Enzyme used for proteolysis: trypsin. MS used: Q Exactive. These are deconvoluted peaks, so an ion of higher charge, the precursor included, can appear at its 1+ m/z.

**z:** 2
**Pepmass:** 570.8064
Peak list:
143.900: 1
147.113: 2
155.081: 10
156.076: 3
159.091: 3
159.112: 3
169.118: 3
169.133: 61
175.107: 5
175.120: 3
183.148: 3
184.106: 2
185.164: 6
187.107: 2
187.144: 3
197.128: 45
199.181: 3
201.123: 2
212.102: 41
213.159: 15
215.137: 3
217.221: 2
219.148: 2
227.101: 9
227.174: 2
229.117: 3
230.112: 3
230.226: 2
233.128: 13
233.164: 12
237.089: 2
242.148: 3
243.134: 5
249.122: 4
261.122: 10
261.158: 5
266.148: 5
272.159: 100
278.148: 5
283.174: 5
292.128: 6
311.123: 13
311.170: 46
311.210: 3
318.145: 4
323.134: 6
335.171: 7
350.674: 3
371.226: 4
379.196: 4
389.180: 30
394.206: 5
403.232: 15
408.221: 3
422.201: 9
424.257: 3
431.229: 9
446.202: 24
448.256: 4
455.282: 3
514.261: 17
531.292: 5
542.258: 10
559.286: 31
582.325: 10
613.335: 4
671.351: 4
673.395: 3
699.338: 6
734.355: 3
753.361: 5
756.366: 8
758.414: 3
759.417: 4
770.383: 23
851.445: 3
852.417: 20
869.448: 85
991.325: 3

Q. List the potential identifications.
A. IGPYQPNVPVG (prob. 0.99)

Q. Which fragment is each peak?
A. y3 = 272.159, b8 = 869.448, internal-PNV = 311.170, b5 = 559.286, internal-PYQ = 389.180, internal-GPYQ = 446.202, b7 = 770.383, b8-17 = 852.417, a4 = 403.232, b5-17 = 542.258, y6 = 582.325, b4 = 431.229, a5 = 531.292, y2 = 175.107, b7-17 = 753.361, internal-GPY = 318.145, y4 = 371.226, b8-18 = 851.445, internal-PNVP = 408.221

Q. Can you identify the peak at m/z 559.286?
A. The annotation at m/z 559.286 is b5, which stands for the first 5 residues (IGPYQ), charge 1+.

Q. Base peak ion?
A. The ion y3 accounts for m/z 272.159: the last 3 residues (PVG), charge 1+.

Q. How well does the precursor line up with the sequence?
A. The calculated value is m/z 570.8060, and the resulting error is +0.6 ppm.